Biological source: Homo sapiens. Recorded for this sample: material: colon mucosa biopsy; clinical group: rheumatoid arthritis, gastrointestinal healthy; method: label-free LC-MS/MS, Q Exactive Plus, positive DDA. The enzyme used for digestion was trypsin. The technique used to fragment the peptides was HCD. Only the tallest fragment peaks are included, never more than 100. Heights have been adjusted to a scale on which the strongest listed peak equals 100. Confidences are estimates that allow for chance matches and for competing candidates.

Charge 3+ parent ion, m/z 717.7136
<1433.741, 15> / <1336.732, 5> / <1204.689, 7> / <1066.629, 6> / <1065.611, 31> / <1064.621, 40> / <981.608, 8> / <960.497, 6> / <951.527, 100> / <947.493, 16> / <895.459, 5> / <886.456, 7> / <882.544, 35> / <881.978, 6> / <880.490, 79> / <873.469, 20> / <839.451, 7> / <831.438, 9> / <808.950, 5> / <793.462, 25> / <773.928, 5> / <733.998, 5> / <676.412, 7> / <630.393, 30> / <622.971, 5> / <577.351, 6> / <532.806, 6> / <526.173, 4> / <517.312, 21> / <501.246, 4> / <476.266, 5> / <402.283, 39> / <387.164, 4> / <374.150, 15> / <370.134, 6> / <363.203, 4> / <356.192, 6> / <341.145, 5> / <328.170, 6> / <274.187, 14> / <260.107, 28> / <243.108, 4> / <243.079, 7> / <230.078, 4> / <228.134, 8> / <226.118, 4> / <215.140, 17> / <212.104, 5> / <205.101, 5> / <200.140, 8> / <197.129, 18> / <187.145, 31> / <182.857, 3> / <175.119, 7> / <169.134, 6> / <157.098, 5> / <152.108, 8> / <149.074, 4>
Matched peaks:
175.119 → y1 +R
274.187 → y2 +V
402.283 → y3 +K
517.312 → y4 +D
630.393 → y5 +L
793.462 → y6 +Y
880.490 → y7 +S
951.527 → y8 +A
476.266 → y8++
1064.621 → y9 +L
532.806 → y9++
1336.732 → y11 +DR(+0.98)
839.451 → y14++ +NLN
215.140 → b2 +IT
1433.741 → y12-NH3
960.497 → y16-NH3++
197.129 → b2-H2O
328.170 → b3-H2O
187.145 → a2
200.140 → int(NL-CO)
228.134 → int(NL)
230.078 → int(ND)
243.108 → int(QN)
260.107 → int(MQ)
356.192 → int(QNL)
374.150 → int(MQN)
387.164 → int(NDR(+0.98))
Call: ITMQNLNDR(+0.98)LASYLDKVR
Match confidence: 0.90
Also possible: ITMQNLN(+0.98)DRLASYLDKVR 0.05
Chemical formula: C92H155N27O30S
Monoisotopic mass: 2150.1154 Da
Share of listed intensity explained: 68%
Backbone bonds with an ion: 12 of 17
Measured neutral mass: 2150.119 Da
Stretches of unproven order: I1-T2, M3-Q4, N5-N7, D8-R9